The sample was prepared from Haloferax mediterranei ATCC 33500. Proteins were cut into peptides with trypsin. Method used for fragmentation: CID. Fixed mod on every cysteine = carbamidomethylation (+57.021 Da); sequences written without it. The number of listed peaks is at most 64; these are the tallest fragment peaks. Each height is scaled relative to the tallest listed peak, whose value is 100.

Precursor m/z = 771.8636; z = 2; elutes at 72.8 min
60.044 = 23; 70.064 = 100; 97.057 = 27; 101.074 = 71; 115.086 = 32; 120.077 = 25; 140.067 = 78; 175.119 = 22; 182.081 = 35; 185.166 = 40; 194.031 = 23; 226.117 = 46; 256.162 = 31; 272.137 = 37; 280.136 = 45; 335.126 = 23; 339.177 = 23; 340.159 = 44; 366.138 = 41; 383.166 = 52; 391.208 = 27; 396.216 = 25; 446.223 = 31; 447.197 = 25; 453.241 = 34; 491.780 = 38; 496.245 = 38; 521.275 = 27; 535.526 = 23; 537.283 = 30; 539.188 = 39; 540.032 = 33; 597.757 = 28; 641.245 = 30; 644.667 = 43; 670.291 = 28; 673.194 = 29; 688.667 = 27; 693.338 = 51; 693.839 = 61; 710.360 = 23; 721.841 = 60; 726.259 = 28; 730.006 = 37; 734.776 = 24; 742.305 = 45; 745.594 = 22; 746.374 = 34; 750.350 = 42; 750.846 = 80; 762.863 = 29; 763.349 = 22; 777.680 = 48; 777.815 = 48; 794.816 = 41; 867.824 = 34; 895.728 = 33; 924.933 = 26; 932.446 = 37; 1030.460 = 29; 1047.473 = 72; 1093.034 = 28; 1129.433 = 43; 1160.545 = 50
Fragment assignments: y1 (175.119) | y6 (746.374) | y7 (932.446) | y8 (1047.473) | y9 (1160.545) | y11^2 (693.338) | y12^2 (721.841) | b4 (383.166) | b5 (496.245) | y8-NH3 (1030.460) | b4-NH3 (366.138) | p-H2O^2 (762.863) | p-NH3^2 (763.349) | Imm-P (70.064) | y11^2 13C (693.839)
Peptide: (+43.01)-GGPQIDWDVEVER (80%)
Neutral mass: 1541.713 Da